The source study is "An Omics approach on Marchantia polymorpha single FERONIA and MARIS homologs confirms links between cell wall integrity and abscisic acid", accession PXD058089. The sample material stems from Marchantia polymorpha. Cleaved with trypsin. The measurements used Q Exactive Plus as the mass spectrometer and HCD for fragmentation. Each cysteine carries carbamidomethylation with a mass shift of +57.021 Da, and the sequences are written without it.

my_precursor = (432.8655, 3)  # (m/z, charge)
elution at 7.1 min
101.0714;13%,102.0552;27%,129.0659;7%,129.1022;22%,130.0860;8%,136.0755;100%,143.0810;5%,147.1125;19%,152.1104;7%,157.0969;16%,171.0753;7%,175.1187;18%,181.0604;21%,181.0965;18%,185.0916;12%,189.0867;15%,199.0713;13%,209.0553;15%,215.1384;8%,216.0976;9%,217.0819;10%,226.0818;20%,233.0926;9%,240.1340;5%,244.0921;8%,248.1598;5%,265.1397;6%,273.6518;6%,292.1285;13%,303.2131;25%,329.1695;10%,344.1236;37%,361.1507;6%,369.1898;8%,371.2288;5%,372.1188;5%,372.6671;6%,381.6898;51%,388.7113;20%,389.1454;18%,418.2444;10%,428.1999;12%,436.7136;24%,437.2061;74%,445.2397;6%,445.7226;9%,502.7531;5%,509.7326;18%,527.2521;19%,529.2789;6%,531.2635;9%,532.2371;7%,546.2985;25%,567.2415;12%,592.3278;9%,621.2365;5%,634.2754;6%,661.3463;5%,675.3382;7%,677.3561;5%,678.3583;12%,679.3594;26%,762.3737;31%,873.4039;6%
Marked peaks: {"y1 +K": 147.1125, "y2 +R": 303.2131, "y2(2+)": 152.1104, "y3 +D": 418.2444, "y4 +Q": 546.2985, "y4(2+)": 273.6518, "y5 +E": 675.3382, "y6 +S": 762.3737, "y6(2+)": 381.6898, "y7(2+) +Q": 445.7226, "y8(2+) +Y": 527.2521, "b2 +EN": 244.0921, "y1-H2O": 129.1022, "y1-NH3": 130.0860, "y4-NH3(2+)": 265.1397, "y5-H2O(2+)": 329.1695, "y7-NH3": 873.4039, "y7-H2O(2+)": 436.7136, "y7-NH3(2+)": 437.2061, "b2-H2O": 226.0818, "b3-H2O": 389.1454, "a1": 102.0552, "a2": 216.0976, "internal-SE-CO": 189.0867, "internal-SE-H2O": 199.0713, "internal-SE": 217.0819, "internal-YQ": 292.1285, "Q immonium": 101.0714, "Y immonium": 136.0755}
Peptide matches:
#1 ENYQSEQDRK, probability 99%
Mods: none; Elemental formula: C52H81N17O22; Calculated mass: 1295.5742 Da; Precursor error: +0.4 ppm; Bonds covered: 8 of 9; Residues whose order the peaks leave open: E1-N2